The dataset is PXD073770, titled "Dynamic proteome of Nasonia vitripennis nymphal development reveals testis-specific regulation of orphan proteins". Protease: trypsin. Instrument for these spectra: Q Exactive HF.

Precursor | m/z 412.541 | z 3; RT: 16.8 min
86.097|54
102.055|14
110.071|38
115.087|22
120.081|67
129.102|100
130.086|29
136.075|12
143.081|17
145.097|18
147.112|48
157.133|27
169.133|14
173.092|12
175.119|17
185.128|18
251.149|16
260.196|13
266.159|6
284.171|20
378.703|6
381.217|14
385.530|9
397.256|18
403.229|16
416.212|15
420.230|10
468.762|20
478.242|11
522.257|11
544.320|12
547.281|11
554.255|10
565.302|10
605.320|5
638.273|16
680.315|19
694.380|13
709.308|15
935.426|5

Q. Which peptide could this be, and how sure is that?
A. KTADM(+15.99)EFLHK (99%)

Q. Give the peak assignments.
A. 86.097 (imm L/I); 102.055 (imm E); 110.071 (imm H); 120.081 (imm F); 129.102 (y1-H2O+); 130.086 (y1-NH3+); 147.112 (y1+); 266.159 (y2-H2O+); 284.171 (y2+); 397.256 (y3+); 416.212 (b4+); 522.257 (y9-CH4SO++); 544.320 (y4+); 554.255 (y9++); 935.426 (y7+)

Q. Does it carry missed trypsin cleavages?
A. It contains 1, located after K1.

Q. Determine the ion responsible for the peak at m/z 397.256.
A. m/z 397.256 = y3+; the last 3 residues (LHK), charge 1+.